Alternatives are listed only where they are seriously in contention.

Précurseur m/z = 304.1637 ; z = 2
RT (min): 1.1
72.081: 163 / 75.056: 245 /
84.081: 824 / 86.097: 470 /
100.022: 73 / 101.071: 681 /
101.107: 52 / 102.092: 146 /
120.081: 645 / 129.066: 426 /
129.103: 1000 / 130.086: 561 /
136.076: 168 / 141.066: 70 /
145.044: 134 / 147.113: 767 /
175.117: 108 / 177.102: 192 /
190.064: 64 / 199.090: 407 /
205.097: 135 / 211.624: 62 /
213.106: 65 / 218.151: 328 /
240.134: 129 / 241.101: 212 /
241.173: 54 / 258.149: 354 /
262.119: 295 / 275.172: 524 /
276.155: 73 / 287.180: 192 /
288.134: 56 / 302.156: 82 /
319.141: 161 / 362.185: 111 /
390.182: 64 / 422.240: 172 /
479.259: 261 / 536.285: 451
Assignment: AGGFGAK
Conf.: 0.99
Alternatives: nothing close
Modified residues: none
Chemical formula: C27H42N8O8
Calculated monoisotopic mass: 606.3126 Da
Cleavages seen: 6 of 6
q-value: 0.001
Observed mass: 606.313 Da
Annotation:
ion	m/z
Imm-K-NH3	84.081
a2	101.071
Imm-K	101.107
Imm-F	120.081
b2	129.066
y1-H2O	129.103
y1-NH3	130.086
y1	147.113
GF-CO internal	177.102
GF internal	205.097
y4++	211.624
y2	218.151
y5++	240.134
GGF internal	262.119
y3	275.172
GGFG internal	319.141
a5	362.185
b5	390.182
y4	422.240
y5	479.259
y6	536.285

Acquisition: Species: Arabidopsis thaliana. The study follows Arabidopsis seed germination over 72 hours, from dry seed through 24, 36, 48, 60 and 72 hours after imbibition. It focuses on the heat-stable proteome, including late embryogenesis abundant proteins, alongside primary metabolites. Three biological replicates per time point were used for proteomics. Conditions of this sample: strain: Col-0; genotype: wild type; extract: heat-stable protein fraction. The protease used was trypsin. The instrument in this experiment was Q Exactive HF; ions were fragmented by HCD.